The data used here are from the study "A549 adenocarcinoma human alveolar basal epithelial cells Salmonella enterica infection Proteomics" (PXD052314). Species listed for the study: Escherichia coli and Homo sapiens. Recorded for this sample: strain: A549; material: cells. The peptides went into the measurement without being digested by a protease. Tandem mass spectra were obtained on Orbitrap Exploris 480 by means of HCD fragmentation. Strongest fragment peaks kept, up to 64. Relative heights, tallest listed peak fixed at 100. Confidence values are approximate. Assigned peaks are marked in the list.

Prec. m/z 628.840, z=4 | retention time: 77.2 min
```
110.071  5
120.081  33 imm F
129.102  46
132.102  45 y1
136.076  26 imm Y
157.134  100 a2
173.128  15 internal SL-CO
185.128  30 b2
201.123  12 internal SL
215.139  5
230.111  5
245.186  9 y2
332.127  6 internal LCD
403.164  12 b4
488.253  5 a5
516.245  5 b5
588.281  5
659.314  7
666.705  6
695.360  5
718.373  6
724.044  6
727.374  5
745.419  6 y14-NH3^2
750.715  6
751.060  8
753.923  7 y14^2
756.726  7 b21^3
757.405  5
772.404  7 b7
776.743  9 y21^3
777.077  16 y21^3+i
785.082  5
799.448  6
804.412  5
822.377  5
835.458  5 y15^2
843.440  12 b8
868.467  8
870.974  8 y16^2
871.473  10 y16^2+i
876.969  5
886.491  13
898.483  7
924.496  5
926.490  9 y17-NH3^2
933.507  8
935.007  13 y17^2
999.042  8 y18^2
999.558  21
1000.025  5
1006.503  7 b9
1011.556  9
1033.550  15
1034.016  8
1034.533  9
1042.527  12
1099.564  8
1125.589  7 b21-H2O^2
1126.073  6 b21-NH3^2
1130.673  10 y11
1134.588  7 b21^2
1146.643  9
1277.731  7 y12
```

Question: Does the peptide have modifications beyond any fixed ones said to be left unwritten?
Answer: No, nothing to report.

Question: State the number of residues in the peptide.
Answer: The peptide is 23 residues long.

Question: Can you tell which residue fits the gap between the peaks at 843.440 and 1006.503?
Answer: That is a gap of 163.063, so it matches tyrosine (Y) (residue mass 163.063).

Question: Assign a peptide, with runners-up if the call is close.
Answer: ALCDIKQAYTQFGGKRPFGVSLL
Certainty: almost certain
Also possible: none